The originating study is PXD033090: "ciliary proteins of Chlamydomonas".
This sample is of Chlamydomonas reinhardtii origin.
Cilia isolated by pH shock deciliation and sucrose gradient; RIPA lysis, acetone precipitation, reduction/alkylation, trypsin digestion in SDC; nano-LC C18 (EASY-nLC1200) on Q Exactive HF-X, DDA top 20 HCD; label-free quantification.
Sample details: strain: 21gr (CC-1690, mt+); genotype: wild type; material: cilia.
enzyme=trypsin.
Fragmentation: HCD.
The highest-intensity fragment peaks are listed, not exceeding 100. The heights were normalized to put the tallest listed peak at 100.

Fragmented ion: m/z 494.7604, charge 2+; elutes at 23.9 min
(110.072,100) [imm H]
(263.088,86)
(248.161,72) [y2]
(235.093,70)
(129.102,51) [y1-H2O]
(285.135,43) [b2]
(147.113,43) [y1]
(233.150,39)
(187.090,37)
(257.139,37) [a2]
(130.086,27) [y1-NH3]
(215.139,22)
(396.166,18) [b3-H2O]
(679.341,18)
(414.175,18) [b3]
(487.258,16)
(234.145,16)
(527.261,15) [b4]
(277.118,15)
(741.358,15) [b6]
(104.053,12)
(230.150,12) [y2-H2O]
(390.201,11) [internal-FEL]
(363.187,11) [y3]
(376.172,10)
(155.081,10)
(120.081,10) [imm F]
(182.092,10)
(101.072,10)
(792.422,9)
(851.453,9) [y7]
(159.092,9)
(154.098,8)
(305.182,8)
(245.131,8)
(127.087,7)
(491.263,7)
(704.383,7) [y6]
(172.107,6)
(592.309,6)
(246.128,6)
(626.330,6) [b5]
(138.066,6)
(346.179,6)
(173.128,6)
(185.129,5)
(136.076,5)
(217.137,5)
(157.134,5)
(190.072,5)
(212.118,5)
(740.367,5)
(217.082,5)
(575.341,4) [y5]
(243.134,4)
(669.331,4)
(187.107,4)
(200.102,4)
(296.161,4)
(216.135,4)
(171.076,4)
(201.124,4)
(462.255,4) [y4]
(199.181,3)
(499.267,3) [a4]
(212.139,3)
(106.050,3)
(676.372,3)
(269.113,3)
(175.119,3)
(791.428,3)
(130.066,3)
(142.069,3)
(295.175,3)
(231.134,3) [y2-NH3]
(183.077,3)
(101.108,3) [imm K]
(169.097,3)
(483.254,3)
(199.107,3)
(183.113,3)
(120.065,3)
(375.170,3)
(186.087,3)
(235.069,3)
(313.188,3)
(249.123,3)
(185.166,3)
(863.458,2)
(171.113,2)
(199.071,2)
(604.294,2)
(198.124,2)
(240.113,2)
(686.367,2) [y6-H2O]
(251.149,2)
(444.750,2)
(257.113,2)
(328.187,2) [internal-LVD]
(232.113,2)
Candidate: HFELVDTK - 99%
Modified residues: none | Molecular formula: C45H69N11O14 | Theoretical neutral mass: 987.5025 Da | Bond coverage: 7 of 7 | Protein: Dynein regulatory complex protein 1 (DRC1, P0DL09) | Location: 365-372 | Taxon: Chlamydomonas reinhardtii | Observed mass: 987.506 Da | Stretches of unproven order: none